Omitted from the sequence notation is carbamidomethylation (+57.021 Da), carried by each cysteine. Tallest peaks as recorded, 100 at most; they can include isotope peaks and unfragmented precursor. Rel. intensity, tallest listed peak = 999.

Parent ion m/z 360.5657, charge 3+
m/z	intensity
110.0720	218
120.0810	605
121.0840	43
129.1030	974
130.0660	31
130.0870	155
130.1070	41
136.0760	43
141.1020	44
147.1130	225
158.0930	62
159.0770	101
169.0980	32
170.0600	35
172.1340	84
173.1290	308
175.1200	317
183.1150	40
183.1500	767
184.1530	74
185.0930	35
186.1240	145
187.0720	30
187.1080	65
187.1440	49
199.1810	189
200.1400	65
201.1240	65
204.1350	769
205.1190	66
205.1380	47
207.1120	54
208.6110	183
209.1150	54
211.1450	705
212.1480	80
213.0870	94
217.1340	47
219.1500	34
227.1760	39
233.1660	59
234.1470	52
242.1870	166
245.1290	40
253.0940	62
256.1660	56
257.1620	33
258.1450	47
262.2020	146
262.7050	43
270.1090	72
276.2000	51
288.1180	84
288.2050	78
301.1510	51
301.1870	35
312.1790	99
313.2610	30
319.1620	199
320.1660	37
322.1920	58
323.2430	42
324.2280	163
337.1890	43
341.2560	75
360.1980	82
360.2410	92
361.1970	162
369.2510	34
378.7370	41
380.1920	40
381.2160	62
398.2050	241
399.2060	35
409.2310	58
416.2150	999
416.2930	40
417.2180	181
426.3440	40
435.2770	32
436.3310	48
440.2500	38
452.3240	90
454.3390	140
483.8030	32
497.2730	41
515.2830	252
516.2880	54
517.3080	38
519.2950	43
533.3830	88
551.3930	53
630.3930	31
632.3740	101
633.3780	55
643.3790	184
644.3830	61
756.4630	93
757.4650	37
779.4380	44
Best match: IPLIKVPDGK
Chance of being right: 99%
Monoisotopic mass: 1078.6750 Da
Precursor error: +0.2 ppm
Bond coverage: 9 of 9
Protein match: 40S ribosomal protein S12 (NCU06432, Q7RV74)
Stretches of unproven order: none
Peak identities: 416.2150 (y4) | 129.1030 (y1-H2O) | 204.1350 (y2) | 183.1500 (a2) | 211.1450 (b2) | 515.2830 (y5) | 398.2050 (y4-H2O) | 147.1130 (y1) | 319.1620 (y3) | 199.1810 (internal LI-CO) | 643.3790 (y6) | 208.6110 (y4++) | 417.2180 (y4 isotope) | 242.1870 (internal IK) | 324.2280 (b3) | 130.0870 (y1-NH3) | 186.1240 (y2-H2O) | 454.3390 (internal LIKV) | 213.0870 (internal PD) | 756.4630 (y7) | 452.3240 (internal PLIK) | 212.1480 (b2 isotope) | 341.2560 (internal IKV) | 184.1530 (a2 isotope) | 270.1090 (internal PDG) | 187.1080 (y2-NH3) | 644.3830 (y6 isotope) | 322.1920 (y6++) | 516.2880 (y5 isotope) | 209.1150 (y4++ isotope) | 551.3930 (internal PLIKV) | 301.1510 (y3-H2O) | 205.1380 (y2 isotope) | 258.1450 (y5++) | 378.7370 (y7++) | 130.1070 (y1-H2O isotope) | 497.2730 (y5-H2O) | 227.1760 (internal LI) | 440.2500 (internal KVPD) | 757.4650 (y7 isotope) | 320.1660 (y3 isotope) | 185.0930 (internal PD-CO) | 399.2060 (y4-H2O isotope) | 435.2770 (y8++) | 483.8030 (y9++)

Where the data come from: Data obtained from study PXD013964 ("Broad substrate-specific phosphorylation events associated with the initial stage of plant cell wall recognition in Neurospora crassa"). Sample origin: Neurospora crassa. Sample conditions: strain: FGSC 2489; genotype: wild type; medium: Vogel's salts, pre-grown on 2% sucrose; treatment: cellobiose; dose: 0.5%; time: 2 minute. The peptides result from digestion with trypsin. Analysis was carried out on Q Exactive.